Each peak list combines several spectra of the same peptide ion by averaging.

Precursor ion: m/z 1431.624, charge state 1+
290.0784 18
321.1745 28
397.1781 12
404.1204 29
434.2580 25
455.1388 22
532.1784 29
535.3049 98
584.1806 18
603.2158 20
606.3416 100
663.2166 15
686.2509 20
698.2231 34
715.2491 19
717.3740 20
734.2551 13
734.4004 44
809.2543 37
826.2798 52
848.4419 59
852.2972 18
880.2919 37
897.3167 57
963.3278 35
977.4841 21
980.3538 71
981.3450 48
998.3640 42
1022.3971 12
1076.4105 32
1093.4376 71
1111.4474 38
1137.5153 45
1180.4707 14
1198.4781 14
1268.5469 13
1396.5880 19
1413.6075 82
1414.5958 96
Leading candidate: YMC(cam)ENQATISSK
Confidence: high, 99%
Elemental formula: C58H94N16O22S2
Protein: Albumin (Alb, P07724)
Residues: 287-298
Residues whose order the peaks leave open: S11-K12
Fragment annotation:
290.0784 18 C(cam)E internal
321.1745 28 y(3)
397.1781 12 ?
404.1204 29 C(cam)EN internal
434.2580 25 y(4)
455.1388 22 b(3)
532.1784 29 C(cam)ENQ internal
535.3049 98 y(5)
584.1806 18 b(4)
603.2158 20 ?
606.3416 100 y(6)
663.2166 15 ?
686.2509 20 ?
698.2231 34 b(5)
715.2491 19 ?
717.3740 20 y(7)-NH3
734.2551 13 ?
734.4004 44 y(7)
809.2543 37 b(6)-NH3
826.2798 52 b(6)
848.4419 59 y(8)
852.2972 18 ?
880.2919 37 b(7)-NH3
897.3167 57 b(7)
963.3278 35 ?
977.4841 21 y(9)
980.3538 71 b(8)-H2O
981.3450 48 b(8)-NH3
998.3640 42 b(8)
1022.3971 12 ?
1076.4105 32 ?
1093.4376 71 b(9)-H2O
1111.4474 38 b(9)
1137.5153 45 y(10)
1180.4707 14 b(10)-H2O
1198.4781 14 b(10)
1268.5469 13 y(11)
1396.5880 19 ?
1413.6075 82 precursor-H2O
1414.5958 96 precursor-NH3

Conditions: This sample is of Mus musculus origin. The peptide ions were fragmented by HCD.